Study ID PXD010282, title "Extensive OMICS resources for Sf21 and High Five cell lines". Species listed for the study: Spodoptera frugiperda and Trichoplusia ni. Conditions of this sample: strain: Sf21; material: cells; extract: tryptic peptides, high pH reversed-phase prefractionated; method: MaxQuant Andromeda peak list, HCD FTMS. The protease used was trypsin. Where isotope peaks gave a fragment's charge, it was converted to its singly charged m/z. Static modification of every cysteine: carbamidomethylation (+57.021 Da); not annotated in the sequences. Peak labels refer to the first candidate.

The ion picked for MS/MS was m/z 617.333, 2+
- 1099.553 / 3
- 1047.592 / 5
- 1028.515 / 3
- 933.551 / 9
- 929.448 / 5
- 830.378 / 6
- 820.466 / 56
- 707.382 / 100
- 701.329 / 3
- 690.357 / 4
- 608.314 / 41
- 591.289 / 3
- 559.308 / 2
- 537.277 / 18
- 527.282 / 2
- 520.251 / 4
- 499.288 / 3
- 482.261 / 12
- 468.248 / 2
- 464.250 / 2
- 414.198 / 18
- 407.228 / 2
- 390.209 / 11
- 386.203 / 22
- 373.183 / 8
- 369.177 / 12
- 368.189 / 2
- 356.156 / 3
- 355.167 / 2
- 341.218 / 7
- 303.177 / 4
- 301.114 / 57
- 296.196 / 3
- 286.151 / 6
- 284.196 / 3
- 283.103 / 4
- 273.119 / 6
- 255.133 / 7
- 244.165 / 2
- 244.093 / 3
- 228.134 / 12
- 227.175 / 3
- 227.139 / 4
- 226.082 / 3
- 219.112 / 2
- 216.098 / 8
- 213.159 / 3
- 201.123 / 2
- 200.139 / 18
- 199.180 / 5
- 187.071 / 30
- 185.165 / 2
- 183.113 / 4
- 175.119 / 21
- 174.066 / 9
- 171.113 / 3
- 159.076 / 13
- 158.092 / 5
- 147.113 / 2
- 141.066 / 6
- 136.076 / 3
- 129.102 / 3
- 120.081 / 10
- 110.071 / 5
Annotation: [(120.081, "imm F"), (158.092, "y(1)-NH3"), (159.076, "a(2)"), (171.113, "int(VA)"), (175.119, "y(1)"), (185.165, "int(IV-CO)"), (187.071, "b(2)"), (199.180, "int(LI-CO)"), (200.139, "int(NL-CO)"), (213.159, "int(IV)"), (216.098, "int(SQ)"), (219.112, "int(AF)"), (226.082, "int(EN-H2O)"), (227.175, "int(LI)"), (228.134, "int(NL)"), (244.093, "int(EN)"), (273.119, "a(3)"), (283.103, "b(3)-H2O"), (284.196, "int(IVA)"), (286.151, "y(2)-NH3"), (301.114, "b(3)"), (303.177, "y(2)"), (341.218, "int(NLI)"), (373.183, "y(3)-NH3"), (386.203, "a(4)"), (390.209, "y(3)"), (414.198, "b(4)"), (499.288, "a(5)"), (520.251, "y(4)-NH3"), (527.282, "b(5)"), (537.277, "y(4)"), (591.289, "y(5)-NH3"), (608.314, "y(5)"), (690.357, "y(6)-NH3"), (707.382, "y(6)"), (820.466, "y(7)"), (933.551, "y(8)"), (1047.592, "y(9)")]
Top hit: GENLIVAFSQR
Assignment confidence: 0.99
PTMs: none
Chemical formula: C54H88N16O17
Calculated monoisotopic mass: 1232.6513 Da
Matched intensity: 82%
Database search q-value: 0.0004
From protein: Eukaryotic translation initiation factor 3 subunit M (LOC118263919, A0A2H1VD71)
Neutral mass: 1232.651 Da